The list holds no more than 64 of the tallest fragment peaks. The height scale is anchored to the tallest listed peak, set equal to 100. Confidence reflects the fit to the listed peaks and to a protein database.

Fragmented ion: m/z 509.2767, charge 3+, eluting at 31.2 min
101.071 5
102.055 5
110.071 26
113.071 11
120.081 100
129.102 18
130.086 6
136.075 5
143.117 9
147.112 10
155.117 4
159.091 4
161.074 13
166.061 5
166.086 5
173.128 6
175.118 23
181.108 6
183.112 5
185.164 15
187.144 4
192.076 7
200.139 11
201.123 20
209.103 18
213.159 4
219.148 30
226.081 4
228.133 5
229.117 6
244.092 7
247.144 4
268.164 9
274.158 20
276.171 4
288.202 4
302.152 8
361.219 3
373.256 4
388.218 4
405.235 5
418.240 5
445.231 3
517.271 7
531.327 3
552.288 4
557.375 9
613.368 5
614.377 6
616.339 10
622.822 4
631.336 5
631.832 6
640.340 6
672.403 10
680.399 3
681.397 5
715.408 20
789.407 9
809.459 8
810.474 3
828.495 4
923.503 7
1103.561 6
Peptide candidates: {"FVENLNHDAIVVR": 0.99}
Calculated monoisotopic mass: 1524.8049 Da
Bonds covered: 7 of 12
Source protein: Proteasome activator complex subunit 4 (PSME4, Q14997)
Location: 1189-1201
Species: Homo sapiens
Observed mass: 1524.808 Da
Assigned peaks:
101.071 5 none
102.055 5 imm E
110.071 26 imm H
113.071 11 none
120.081 100 imm F
129.102 18 none
130.086 6 none
136.075 5 none
143.117 9 none
147.112 10 none
155.117 4 none
159.091 4 none
161.074 13 none
166.061 5 none
166.086 5 none
173.128 6 none
175.118 23 y1
181.108 6 none
183.112 5 none
185.164 15 none
187.144 4 none
192.076 7 none
200.139 11 none
201.123 20 none
209.103 18 none
213.159 4 none
219.148 30 a2
226.081 4 none
228.133 5 none
229.117 6 none
244.092 7 none
247.144 4 b2
268.164 9 none
274.158 20 none
276.171 4 none
288.202 4 none
302.152 8 none
361.219 3 none
373.256 4 y3
388.218 4 none
405.235 5 y7(2+)
418.240 5 none
445.231 3 none
517.271 7 none
531.327 3 none
552.288 4 none
557.375 9 y5
613.368 5 none
614.377 6 none
616.339 10 none
622.822 4 none
631.336 5 y11-H2O(2+)
631.832 6 y11-NH3(2+)
640.340 6 y11(2+)
672.403 10 y6
680.399 3 none
681.397 5 none
715.408 20 none
789.407 9 none
809.459 8 y7
810.474 3 none
828.495 4 none
923.503 7 y8
1103.561 6 none

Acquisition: Sample organism: Homo sapiens. For these spectra the fragmentation method was HCD.